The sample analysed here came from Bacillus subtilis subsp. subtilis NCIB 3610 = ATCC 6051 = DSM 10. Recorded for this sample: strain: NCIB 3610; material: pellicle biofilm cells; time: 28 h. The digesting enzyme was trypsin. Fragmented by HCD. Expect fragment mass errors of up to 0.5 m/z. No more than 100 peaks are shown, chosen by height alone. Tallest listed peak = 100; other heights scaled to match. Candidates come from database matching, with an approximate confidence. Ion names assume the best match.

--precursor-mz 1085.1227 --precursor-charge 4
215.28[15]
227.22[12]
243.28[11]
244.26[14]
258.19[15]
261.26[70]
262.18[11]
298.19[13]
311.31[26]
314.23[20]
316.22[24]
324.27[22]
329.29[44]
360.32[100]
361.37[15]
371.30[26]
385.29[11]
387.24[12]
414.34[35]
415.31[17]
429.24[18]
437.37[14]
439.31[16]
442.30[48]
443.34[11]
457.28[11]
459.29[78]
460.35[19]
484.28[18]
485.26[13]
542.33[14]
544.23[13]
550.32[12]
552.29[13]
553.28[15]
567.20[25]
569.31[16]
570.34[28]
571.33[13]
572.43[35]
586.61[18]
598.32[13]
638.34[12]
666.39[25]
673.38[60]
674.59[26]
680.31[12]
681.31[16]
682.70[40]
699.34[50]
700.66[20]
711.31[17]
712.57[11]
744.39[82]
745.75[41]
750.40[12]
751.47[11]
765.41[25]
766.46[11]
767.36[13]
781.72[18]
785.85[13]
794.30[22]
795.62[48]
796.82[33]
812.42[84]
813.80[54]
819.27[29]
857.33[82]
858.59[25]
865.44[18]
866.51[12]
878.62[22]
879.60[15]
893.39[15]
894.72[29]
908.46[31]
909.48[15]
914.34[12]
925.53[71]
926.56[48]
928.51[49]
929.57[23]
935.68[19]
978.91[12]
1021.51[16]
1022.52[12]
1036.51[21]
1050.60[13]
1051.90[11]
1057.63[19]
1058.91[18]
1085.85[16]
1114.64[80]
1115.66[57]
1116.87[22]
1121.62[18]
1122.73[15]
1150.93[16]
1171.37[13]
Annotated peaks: 261.26: y2, 360.32: y3, 459.29: y4, 572.43: y5, 673.38: y6, 744.39: y7, 928.51: y9, 1057.63: y10, 1114.64: y11, 329.29: b3, 442.30: b4, 570.34: b5, 699.34: b6, 812.42: b7, 925.53: b8, 1121.62: b10, 1171.37: b21^2, 552.29: b5-H2O, 553.28: b5-NH3, 681.31: b6-H2O, 908.46: b8-NH3, 542.33: a5, 361.37: y3 13C, 443.34: b4 13C, 460.35: y4 13C, 571.33: b5 13C, 909.48: b8-NH3 13C, 926.56: b8 13C, 929.57: y9 13C, 1115.66: y11 13C, 1122.73: b10 13C
Match: ITNIQEILPVLEQVVQQGKPLLLIAEDVEGEALATLVVNK
Assignment confidence: 0.99
Lower-ranked matches: n/a
Calculated mass: 4336.4509 Da
Explained intensity: 47%
Bonds covered: 17 of 39
Neutral mass: 4336.462 Da
Stretches of unproven order: I1-N3, P9-V10, L11-L21, L22-E29, A32-L33, N39-K40